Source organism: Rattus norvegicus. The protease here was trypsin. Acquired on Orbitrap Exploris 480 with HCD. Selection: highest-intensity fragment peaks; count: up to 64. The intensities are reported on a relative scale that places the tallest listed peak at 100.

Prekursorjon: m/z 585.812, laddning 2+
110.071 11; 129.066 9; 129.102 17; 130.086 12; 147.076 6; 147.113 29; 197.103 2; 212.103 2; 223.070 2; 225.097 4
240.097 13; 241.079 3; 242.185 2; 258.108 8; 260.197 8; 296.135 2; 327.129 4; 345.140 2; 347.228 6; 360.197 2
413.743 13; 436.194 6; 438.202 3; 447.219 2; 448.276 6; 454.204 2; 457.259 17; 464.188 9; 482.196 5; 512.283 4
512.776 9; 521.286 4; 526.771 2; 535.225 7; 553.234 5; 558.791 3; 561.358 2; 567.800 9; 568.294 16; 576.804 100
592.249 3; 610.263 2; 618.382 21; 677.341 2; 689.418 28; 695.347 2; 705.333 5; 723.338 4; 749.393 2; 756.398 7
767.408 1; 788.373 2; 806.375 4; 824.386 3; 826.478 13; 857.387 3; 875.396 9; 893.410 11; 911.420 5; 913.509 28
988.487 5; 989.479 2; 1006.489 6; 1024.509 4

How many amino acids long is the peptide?
A total of 11 residues.

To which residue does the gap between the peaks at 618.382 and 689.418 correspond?
A gap of 71.036 fits alanine (A), residue mass 71.037.

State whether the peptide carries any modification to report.
No, nothing to report.

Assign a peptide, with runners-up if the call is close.
EQSHAGLTSLK
Match confidence: confident, 99%
Lower-ranked matches: -

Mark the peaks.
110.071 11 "H immonium"; 129.066 9 "int. AG"; 129.102 17 "y_1-H2O"; 130.086 12 "y_1-NH3"; 147.076 6 "none"; 147.113 29 "y_1"; 197.103 2 "int. SH-CO"; 212.103 2 "none"; 223.070 2 "none"; 225.097 4 "int. SH"
240.097 13 "b_2-H2O"; 241.079 3 "b_2-NH3"; 242.185 2 "y_2-H2O"; 258.108 8 "b_2"; 260.197 8 "y_2"; 296.135 2 "int. SHA"; 327.129 4 "b_3-H2O"; 345.140 2 "b_3"; 347.228 6 "y_3"; 360.197 2 "none"
413.743 13 "y_8 2+"; 436.194 6 "none"; 438.202 3 "none"; 447.219 2 "none"; 448.276 6 "y_4"; 454.204 2 "a_4"; 457.259 17 "y_9 2+"; 464.188 9 "b_4-H2O"; 482.196 5 "b_4"; 512.283 4 "y_10-H2O 2+"
512.776 9 "y_10-NH3 2+"; 521.286 4 "y_10 2+"; 526.771 2 "none"; 535.225 7 "b_5-H2O"; 553.234 5 "b_5"; 558.791 3 "none"; 561.358 2 "y_5"; 567.800 9 "none"; 568.294 16 "none"; 576.804 100 "parent-H2O 2+"
592.249 3 "b_6-H2O"; 610.263 2 "b_6"; 618.382 21 "y_6"; 677.341 2 "none"; 689.418 28 "y_7"; 695.347 2 "a_7"; 705.333 5 "b_7-H2O"; 723.338 4 "b_7"; 749.393 2 "none"; 756.398 7 "none"
767.408 1 "none"; 788.373 2 "none"; 806.375 4 "b_8-H2O"; 824.386 3 "b_8"; 826.478 13 "y_8"; 857.387 3 "none"; 875.396 9 "none"; 893.410 11 "b_9-H2O"; 911.420 5 "b_9"; 913.509 28 "y_9"
988.487 5 "none"; 989.479 2 "none"; 1006.489 6 "b_10-H2O"; 1024.509 4 "b_10"

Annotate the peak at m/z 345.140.
Peak m/z 345.140 -> b_3: the first 3 residues (EQS), charge 1+.

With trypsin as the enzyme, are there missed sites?
None present.